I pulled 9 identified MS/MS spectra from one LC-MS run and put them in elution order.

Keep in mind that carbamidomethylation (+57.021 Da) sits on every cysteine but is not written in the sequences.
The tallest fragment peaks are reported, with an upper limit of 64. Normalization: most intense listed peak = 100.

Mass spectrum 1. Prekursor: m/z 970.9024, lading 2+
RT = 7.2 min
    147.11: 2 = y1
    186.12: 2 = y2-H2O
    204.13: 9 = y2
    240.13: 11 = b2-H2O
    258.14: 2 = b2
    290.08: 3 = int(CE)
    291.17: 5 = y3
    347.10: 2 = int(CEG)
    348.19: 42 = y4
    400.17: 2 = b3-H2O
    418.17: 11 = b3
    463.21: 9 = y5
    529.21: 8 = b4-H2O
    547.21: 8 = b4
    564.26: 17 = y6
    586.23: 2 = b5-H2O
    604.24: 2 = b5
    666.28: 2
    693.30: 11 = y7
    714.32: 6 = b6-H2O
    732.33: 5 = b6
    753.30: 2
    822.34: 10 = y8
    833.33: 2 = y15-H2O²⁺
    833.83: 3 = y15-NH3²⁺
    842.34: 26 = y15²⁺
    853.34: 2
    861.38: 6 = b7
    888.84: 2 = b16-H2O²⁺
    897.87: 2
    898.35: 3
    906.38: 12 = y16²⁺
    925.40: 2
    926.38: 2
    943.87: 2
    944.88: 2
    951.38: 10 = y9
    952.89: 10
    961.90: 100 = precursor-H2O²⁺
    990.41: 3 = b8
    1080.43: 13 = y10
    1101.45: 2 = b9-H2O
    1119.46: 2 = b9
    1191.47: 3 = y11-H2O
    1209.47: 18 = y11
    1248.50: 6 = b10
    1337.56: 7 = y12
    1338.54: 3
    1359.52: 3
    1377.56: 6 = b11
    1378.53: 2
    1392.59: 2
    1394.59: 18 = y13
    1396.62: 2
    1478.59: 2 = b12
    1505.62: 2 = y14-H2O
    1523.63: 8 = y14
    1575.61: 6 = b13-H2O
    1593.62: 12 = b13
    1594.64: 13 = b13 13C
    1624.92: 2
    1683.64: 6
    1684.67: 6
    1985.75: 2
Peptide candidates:
1. EKCEGKEEEEETDGSGK	very high, 99%
Error: -2.6 ppm
Intensity explained: 89%
Order not shown by the fragments: none

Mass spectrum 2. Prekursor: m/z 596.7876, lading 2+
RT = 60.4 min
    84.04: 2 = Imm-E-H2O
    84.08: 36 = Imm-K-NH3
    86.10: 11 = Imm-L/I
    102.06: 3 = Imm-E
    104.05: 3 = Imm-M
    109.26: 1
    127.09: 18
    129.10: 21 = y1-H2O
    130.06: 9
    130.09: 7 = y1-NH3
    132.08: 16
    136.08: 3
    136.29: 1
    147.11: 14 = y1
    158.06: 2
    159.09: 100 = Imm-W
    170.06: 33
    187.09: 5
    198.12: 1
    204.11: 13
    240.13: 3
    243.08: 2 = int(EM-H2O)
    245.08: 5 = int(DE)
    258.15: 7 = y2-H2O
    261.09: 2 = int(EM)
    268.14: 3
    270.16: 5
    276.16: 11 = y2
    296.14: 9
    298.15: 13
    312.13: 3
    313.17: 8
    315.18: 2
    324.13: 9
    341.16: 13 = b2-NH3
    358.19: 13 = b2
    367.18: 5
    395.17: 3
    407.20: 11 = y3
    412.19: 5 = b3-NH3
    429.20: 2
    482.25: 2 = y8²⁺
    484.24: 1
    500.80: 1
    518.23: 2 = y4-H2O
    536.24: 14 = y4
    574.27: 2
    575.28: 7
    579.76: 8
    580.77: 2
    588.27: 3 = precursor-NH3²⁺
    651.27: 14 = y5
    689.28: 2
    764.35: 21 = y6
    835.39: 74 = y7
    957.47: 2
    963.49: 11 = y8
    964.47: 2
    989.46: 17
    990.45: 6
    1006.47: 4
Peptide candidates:
1. [Carbamyl]-WKALDEMEK	very high, 98%
Error: +1.0 ppm
Intensity explained: 65%
Order not shown by the fragments: none

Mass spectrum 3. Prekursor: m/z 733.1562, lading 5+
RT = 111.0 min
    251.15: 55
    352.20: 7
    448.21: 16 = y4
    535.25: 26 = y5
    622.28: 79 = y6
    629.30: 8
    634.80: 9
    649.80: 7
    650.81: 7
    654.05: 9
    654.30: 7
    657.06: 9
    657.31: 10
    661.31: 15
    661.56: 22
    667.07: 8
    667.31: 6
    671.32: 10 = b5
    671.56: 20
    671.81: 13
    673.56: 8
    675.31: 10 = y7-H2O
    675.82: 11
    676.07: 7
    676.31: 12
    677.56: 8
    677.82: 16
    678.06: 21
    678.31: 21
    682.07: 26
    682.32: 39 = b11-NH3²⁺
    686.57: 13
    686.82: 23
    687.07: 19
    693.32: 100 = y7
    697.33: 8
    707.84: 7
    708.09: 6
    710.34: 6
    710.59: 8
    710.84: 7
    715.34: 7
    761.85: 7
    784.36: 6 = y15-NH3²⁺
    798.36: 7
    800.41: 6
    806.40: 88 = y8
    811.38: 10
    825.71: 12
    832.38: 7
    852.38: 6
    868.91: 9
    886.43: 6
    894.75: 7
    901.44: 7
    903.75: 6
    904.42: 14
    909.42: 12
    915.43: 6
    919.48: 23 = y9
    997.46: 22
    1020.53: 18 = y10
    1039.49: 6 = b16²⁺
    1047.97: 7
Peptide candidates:
1. [Carbamyl]-LHTFESHKDEIFQVHWSPHNETILASSGTDR	high, 85%
2. LHTFESHK[Carbamyl]DEIFQVHWSPHNETILASSGTDR	very low, 5%
Same sequence; the site is what is uncertain.
Error: +2.7 ppm
Intensity explained: 41%
Order not shown by the fragments: L1-E5, S6-W16, S17-E21, G28-R31

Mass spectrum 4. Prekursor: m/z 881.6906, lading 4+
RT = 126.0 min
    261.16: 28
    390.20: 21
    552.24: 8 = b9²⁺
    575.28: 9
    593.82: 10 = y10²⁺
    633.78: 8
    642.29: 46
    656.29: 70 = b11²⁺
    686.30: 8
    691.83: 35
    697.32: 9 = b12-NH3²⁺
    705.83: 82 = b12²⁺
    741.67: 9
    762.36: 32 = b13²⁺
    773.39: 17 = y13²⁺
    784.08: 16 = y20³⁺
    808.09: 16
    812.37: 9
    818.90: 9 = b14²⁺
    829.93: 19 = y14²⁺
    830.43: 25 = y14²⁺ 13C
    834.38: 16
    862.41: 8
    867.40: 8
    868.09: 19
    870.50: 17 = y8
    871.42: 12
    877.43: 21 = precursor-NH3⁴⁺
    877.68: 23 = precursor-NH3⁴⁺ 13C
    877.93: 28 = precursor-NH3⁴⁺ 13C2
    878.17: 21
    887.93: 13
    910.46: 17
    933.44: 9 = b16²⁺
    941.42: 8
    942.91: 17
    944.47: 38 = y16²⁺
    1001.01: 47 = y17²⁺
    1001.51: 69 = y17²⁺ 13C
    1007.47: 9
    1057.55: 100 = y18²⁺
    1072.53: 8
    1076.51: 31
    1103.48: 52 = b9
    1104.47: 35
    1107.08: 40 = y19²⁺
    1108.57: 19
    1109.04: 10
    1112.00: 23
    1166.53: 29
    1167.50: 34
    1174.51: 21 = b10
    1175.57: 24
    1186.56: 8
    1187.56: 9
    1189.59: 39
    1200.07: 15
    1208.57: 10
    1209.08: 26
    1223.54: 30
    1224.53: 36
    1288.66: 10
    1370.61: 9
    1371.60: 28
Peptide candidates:
1. KGEREEMQDAHVILNDITEECRPPSSLITR	high, 90%
Error: +3.9 ppm
Intensity explained: 50%
Order not shown by the fragments: K1-D9, N15-D16, T18-E20, C21-R22, P23-R30

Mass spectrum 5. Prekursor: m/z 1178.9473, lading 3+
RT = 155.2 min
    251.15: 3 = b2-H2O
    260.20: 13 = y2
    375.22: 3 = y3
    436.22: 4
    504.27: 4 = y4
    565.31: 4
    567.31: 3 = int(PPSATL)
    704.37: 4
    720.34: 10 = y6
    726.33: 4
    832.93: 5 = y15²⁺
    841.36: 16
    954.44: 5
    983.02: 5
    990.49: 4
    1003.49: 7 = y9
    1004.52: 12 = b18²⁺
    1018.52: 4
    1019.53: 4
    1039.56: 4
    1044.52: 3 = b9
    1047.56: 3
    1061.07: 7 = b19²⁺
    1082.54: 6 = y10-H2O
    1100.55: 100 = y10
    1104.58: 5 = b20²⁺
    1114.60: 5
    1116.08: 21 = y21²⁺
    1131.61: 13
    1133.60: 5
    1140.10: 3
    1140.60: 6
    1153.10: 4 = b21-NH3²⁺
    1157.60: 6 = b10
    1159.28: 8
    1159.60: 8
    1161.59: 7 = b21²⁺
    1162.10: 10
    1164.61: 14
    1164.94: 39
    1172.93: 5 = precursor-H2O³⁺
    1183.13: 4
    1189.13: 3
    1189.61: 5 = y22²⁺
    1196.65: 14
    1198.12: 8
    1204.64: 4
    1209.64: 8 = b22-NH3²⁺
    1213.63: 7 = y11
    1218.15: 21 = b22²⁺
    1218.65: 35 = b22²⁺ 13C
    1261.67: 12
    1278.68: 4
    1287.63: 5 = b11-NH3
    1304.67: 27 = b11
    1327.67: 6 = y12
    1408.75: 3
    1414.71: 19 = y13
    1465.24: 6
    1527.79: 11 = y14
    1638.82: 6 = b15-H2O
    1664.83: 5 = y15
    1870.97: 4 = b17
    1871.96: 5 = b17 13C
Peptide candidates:
1. [Carbamyl]-KPGSKNFQNIFPPSATLHLSNIPPSVSEEDLK	high, 90%
Error: +1.3 ppm
Intensity explained: 63%
Order not shown by the fragments: K1-N9, P12-L17, P24-V26, S27-E28, L31-K32

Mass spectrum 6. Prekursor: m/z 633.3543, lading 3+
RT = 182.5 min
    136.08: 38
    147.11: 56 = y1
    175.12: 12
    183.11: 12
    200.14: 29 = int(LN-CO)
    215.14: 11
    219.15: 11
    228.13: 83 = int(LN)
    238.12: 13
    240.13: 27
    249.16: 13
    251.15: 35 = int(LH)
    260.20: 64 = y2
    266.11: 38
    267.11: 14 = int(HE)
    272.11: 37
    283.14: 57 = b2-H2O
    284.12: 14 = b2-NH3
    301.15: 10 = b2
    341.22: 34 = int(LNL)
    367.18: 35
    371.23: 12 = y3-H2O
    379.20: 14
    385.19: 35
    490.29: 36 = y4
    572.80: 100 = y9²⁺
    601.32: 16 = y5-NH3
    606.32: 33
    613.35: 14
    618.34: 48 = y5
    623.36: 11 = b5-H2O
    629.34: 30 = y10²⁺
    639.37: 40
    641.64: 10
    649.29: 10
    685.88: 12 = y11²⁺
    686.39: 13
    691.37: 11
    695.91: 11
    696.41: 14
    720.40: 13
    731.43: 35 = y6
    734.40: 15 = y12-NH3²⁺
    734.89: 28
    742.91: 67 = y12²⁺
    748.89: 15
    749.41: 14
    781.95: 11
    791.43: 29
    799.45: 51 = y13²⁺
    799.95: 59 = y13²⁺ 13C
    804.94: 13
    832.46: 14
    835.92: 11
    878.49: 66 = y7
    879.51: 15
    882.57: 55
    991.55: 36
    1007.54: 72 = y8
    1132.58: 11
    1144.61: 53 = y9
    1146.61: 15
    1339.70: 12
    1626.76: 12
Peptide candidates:
1. [Carbamyl]-EKLNLLHEFLQTEIK	very high, 98%
Error: +5.3 ppm
Intensity explained: 59%
Order not shown by the fragments: E1-K2, T12-E13

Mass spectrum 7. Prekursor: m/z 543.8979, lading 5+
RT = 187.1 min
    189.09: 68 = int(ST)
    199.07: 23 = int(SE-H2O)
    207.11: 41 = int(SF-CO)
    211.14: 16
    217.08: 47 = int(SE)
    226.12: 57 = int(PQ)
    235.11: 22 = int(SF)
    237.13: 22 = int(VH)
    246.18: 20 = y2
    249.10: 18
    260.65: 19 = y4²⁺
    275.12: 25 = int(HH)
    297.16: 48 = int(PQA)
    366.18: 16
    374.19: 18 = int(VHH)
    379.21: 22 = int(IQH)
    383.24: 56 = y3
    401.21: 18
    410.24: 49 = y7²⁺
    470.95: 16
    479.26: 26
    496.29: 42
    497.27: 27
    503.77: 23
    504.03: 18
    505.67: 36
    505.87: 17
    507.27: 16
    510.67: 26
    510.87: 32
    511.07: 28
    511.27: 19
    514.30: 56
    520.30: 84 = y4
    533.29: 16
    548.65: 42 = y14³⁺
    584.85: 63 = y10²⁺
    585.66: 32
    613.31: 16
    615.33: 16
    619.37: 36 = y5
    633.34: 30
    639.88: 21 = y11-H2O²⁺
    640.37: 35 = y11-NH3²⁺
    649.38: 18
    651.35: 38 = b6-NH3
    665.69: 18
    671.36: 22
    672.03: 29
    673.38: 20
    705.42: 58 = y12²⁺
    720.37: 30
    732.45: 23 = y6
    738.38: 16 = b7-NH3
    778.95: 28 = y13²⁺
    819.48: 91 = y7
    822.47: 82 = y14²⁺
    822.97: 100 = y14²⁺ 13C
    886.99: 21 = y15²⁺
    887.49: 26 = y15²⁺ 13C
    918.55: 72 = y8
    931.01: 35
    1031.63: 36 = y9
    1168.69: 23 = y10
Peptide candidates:
1. [Carbamyl]-LPQASKSTSESFIQHIVSLVHHVK	high, 95%
Error: +1.0 ppm
Intensity explained: 66%
Order not shown by the fragments: L1-S9, I13-Q14, V23-K24

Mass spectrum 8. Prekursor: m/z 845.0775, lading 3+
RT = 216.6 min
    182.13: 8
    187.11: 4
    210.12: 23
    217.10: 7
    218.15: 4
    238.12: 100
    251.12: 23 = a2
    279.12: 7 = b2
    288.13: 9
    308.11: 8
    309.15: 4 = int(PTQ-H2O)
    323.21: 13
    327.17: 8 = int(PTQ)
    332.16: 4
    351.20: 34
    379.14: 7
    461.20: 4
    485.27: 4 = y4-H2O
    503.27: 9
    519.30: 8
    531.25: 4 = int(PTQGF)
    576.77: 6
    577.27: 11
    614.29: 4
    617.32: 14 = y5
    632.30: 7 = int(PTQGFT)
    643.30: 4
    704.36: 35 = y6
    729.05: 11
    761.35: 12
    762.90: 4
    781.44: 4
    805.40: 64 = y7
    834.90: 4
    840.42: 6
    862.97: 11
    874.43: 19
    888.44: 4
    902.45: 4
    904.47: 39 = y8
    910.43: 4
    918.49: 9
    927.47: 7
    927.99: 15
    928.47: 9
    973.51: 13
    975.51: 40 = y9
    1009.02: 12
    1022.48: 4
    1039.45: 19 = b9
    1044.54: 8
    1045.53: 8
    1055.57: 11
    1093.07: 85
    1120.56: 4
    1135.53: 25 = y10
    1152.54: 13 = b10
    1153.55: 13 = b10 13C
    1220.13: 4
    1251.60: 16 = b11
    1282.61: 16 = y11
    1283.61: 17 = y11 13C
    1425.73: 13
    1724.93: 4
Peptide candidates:
1. MFPTQGFTEIVFCAVTSNEQVK	very high, 99%
Error: +3.1 ppm
Intensity explained: 40%
Order not shown by the fragments: M1-F2, P3-E9, N18-K22

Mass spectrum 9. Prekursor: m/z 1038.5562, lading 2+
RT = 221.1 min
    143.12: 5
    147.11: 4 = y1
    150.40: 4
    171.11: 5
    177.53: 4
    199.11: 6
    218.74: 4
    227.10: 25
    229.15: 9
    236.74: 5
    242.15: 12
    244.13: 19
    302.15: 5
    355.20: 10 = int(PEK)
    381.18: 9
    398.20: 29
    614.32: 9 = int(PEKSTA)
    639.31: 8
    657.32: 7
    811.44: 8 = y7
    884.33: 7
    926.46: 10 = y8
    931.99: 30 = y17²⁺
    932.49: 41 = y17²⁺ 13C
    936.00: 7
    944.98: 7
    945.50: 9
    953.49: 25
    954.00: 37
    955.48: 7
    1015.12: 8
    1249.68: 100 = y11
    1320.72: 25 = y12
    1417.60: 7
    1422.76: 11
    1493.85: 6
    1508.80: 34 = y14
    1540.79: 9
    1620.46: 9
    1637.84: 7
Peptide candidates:
1. [Carbamyl]-AVPEKSTAPLLDVFSSMLK	high, 90%
Error: +0.3 ppm
Intensity explained: 47%
Order not shown by the fragments: A1-V2, P3-K5, S6-T7, P9-L11, V13-L18

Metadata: Material from Homo sapiens was analysed. Experimental condition: strain: LoVo. Cleaved with trypsin. MS/MS fragmentation: HCD.